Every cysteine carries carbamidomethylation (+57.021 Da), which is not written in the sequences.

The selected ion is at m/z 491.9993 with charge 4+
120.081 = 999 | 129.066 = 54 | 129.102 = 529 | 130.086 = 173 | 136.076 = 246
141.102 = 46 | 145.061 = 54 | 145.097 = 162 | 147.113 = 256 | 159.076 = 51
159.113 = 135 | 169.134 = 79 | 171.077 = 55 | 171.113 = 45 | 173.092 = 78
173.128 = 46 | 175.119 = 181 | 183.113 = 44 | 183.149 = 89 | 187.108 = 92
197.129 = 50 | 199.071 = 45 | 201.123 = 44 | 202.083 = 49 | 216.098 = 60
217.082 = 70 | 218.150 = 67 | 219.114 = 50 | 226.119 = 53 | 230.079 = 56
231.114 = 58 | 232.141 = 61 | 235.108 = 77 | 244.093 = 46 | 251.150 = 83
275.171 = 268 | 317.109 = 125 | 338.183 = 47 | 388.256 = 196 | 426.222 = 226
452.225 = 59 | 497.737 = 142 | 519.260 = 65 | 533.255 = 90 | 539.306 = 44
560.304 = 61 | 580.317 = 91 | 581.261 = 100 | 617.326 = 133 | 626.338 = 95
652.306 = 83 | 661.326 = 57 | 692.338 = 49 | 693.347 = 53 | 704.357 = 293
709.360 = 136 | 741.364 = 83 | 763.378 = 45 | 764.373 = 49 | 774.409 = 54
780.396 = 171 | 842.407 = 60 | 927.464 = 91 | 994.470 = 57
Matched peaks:
| m/z | ion |
|---|---|
| 120.081 | imm(F) |
| 129.066 | int. GA |
| 129.102 | b(2)++ |
| 130.086 | y(1)-NH3+ |
| 145.061 | int. SG |
| 147.113 | y(1)+ |
| 159.113 | int. SV-CO |
| 169.134 | int. PV-CO |
| 171.113 | int. IG |
| 187.108 | int. SV |
| 197.129 | int. PV |
| 201.123 | y(2)-NH3+ |
| 202.083 | int. SGG |
| 218.150 | y(2)+ |
| 230.079 | int. GGD |
| 235.108 | int. FS |
| 275.171 | y(3)+ |
| 317.109 | int. SGGD |
| 388.256 | y(4)+ |
| 497.737 | b(8)++ |
| 533.255 | b(9)++ |
| 560.304 | y(6)+ |
| 617.326 | y(7)+ |
| 704.357 | y(8)+ |
| 994.470 | b(8)+ |
Candidates:
1. KKECFSVDAPVSGGDIGAK (prob. 0.99)
Modified residues: only the fixed ones; Formula: C84H137N23O29S; Mass error: +0.4 ppm; Share of listed intensity explained: 56%; Protein: 3-hydroxyacid dehydrogenase family protein (TDE_1000, Q73P00); Position in protein: 115-133; Protein's organism: Treponema denticola; Neutral mass: 1963.968 Da; Residues whose order the peaks leave open: E3-D8, P10-V11, G14-D15

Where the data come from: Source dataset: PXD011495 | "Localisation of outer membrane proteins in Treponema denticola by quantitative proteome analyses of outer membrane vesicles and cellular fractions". The sample was sourced from Treponema denticola ATCC 35405. Sample details: strain: ATCC 35405. Protein cleavage by trypsin. The instrument was Q Exactive.